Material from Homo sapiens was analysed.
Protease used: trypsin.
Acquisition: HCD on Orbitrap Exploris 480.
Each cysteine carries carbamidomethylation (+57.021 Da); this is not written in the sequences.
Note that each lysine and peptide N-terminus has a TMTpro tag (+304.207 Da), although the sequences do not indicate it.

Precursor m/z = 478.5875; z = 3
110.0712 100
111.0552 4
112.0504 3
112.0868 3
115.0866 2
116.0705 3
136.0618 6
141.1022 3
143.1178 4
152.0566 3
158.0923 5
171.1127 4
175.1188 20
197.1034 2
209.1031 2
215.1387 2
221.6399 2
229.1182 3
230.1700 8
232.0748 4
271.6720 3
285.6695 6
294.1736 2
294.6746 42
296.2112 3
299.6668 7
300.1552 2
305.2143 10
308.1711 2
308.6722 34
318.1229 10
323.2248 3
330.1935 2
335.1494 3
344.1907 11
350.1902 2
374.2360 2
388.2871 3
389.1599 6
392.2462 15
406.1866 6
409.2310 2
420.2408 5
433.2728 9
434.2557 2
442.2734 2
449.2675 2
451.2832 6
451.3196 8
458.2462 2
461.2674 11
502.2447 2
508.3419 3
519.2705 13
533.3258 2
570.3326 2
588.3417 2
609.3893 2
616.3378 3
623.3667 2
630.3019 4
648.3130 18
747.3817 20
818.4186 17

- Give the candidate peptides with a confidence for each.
    SSHAVELACR (0.99)

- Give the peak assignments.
  110.0712 immonium H
112.0868 immonium R-NH3
143.1178 internal AV-CO
158.0923 y1-NH3
171.1127 internal AV
175.1188 y1
209.1031 internal HA
229.1182 internal VE
232.0748 internal AC
299.6668 b3-H2O++
300.1552 internal AVE
305.2143 intact tag
308.1711 internal HAV
308.6722 b3++
318.1229 y2-NH3
335.1494 y2
344.1907 b4++
389.1599 y3-NH3
392.2462 b1
406.1866 y3
451.2832 a2
458.2462 b6++
461.2674 b2-H2O
502.2447 y4-NH3
519.2705 y4
588.3417 a3
616.3378 b3
630.3019 y5-H2O
648.3130 y5
747.3817 y6
818.4186 y7

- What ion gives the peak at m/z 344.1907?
  The ion b4++ accounts for m/z 344.1907: the first 4 residues (SSHA), charge 2+.